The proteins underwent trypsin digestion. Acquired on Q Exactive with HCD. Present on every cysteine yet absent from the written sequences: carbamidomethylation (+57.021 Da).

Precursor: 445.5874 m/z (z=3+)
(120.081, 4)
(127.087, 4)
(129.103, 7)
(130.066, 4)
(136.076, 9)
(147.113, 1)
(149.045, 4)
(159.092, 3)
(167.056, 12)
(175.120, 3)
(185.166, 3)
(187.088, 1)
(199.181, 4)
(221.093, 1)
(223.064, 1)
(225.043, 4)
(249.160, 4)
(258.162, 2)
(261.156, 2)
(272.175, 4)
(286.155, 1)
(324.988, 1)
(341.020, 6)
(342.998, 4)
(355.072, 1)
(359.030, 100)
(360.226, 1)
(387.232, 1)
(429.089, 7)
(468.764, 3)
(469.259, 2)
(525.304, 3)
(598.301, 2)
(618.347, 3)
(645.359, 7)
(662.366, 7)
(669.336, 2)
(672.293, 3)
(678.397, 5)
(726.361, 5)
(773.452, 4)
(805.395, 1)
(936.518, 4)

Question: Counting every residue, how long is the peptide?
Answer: 12 residues long.

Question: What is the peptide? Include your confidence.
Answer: VWIYKGDIVGGK - 99%

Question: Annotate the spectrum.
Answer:
129.103	y1-H2O
136.076	imm. Y
147.113	y1
159.092	imm. W
258.162	a2
261.156	y3
286.155	b2
360.226	y4
387.232	y8^2
468.764	y9^2
525.304	y10^2
618.347	y11^2
645.359	y7
773.452	y8
936.518	y9

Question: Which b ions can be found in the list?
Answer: b2.

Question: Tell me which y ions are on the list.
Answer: y1, y3, y4, y7, y8, y9, y10 and y11.